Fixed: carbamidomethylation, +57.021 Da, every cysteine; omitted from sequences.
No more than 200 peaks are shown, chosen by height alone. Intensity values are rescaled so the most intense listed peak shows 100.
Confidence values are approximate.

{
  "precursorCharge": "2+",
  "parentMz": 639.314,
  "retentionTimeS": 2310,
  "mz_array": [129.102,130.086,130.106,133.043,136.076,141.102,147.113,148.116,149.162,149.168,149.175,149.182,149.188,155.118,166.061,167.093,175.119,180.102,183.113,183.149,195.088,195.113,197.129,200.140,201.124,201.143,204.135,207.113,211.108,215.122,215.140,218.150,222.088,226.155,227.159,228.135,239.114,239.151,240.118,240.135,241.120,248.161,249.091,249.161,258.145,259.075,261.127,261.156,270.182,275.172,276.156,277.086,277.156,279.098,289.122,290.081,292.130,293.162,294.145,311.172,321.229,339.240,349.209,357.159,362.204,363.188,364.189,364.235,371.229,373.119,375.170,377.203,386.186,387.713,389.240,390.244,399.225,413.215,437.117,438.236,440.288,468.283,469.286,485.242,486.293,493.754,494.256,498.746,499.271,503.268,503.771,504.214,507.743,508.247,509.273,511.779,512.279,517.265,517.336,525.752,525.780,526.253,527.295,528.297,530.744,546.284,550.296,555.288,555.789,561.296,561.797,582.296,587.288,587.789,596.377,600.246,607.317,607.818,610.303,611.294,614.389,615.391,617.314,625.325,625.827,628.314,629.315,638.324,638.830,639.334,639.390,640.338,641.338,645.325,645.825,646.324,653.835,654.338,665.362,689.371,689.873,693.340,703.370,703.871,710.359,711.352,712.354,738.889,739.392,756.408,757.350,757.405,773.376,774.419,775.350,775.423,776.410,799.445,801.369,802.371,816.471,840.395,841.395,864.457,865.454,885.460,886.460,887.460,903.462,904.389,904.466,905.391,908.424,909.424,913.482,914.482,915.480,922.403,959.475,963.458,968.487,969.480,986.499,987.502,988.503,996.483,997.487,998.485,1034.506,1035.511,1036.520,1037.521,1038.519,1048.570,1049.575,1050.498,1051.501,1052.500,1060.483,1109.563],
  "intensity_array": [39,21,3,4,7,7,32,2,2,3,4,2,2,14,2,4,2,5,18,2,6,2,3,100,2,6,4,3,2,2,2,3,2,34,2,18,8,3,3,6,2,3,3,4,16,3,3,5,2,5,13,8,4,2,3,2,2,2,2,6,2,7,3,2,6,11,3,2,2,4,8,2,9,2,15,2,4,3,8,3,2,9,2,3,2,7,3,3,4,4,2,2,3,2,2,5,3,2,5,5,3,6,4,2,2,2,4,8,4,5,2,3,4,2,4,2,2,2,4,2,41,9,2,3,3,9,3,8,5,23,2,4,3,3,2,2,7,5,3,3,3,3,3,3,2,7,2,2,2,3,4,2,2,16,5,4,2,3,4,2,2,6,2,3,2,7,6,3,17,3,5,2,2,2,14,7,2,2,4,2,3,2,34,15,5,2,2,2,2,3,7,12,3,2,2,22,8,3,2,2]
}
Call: NIM[+15.9949]ECPKLEK
Confidence: 0.99
PTMs: oxidation on M3
Calculated mass: 1276.6155 Da
Backbone bonds with an ion: 9 of 9
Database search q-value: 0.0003
Precursor neutral mass: 1276.613 Da
Order not fixed by the main ion series: none
Peak labels:
mz,ion
129.102,y1-H2O+
130.086,y1-NH3+
130.106,y1-H2O+ isotope
133.043,immonium C(cam)
147.113,y1+
148.116,y1+ isotope
200.140,a2+
201.143,a2+ isotope
211.108,b2-NH3+
226.155,int(PK)
227.159,int(PK) isotope
228.135,b2+
249.091,int(M[+15.9949]E-CO)
258.145,y2-H2O+
259.075,int(M[+15.9949]E-H2O)
261.127,int(IM[+15.9949])
276.156,y2+
277.086,int(M[+15.9949]E)
290.081,int(EC)
311.172,b3-CH4SO+
339.240,int(PKL)
357.159,b3-H2O+
371.229,y3-H2O+
375.170,b3+
386.186,int(CPK)
387.713,y6++
389.240,y3+
390.244,y3+ isotope
437.117,int(M[+15.9949]EC)
468.283,int(PKLE)
469.286,int(PKLE) isotope
493.754,y8-CH4SO++
494.256,y8-CH4SO++ isotope
499.271,int(CPKL)
504.214,b4+
517.336,y4+
525.752,y8++
526.253,y8++ isotope
550.296,y9-CH4SO++
582.296,y9++
596.377,y5-H2O+
600.246,b5-CH4SO+
607.317,p-CH4SO++
607.818,p-CH4SO++ isotope
614.389,y5+
615.391,y5+ isotope
756.408,y6-H2O+
757.405,y6-H2O+ isotope
774.419,y6+
775.423,y6+ isotope
885.460,y7-H2O+
886.460,y7-H2O+ isotope
887.460,y7-H2O+ 2nd isotope
903.462,y7+
904.466,y7+ isotope
986.499,y8-CH4SO+
987.502,y8-CH4SO+ isotope
988.503,y8-CH4SO+ 2nd isotope
1050.498,y8+
1051.501,y8+ isotope
1052.500,y8+ 2nd isotope
Likely interfering peptide: RGVIASSAGNHAQGVAYGAK, charge 3, m/z 638.67; its peaks: y2+ 218.150, y3+ 275.172, y4+ 438.236, y5+ 509.273, y7+ 665.362, b9+ 799.445, y9+ 864.457, b10+ 913.482

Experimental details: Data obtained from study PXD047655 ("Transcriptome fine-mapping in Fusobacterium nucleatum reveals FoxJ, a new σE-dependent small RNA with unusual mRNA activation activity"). Taxonomy: Fusobacterium nucleatum subsp. nucleatum ATCC 23726. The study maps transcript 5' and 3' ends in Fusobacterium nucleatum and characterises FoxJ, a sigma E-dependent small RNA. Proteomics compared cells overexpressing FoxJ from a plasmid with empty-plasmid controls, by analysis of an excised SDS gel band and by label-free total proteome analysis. Experimental condition: strain: ATCC 23726; material: cells; genome: NZ_CP028109.1. The proteins had been digested by trypsin. Note that the data were acquired on Orbitrap Fusion with HCD fragmentation.